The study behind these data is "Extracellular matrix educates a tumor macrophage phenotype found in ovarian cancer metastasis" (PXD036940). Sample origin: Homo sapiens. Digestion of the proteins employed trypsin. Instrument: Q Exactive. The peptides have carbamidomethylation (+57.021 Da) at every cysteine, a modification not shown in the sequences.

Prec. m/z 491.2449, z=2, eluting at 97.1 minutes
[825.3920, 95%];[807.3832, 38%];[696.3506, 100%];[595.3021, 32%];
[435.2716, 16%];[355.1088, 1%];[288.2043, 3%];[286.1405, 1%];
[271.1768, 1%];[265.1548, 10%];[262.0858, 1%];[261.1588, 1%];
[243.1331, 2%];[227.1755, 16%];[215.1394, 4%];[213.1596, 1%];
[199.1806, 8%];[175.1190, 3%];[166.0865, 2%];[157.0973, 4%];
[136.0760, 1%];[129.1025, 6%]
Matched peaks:
- 696.35: y5
- 825.39: y6
- 595.30: y4
- 435.27: y3
- 129.10: a1
- 157.10: b1
- 175.12: y1
- 288.20: y2
- 262.09: int TC
- 286.14: b2
- 271.18: y2-NH3
- 261.16: int FL
Interpretation: (carb)-LETCFLR (confidence 90%)
Precursor error: +0.3 ppm
Explained intensity: 76%
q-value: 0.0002
Source protein: Fibrillin-1 (FBN1, P35555)
Organism: Homo sapiens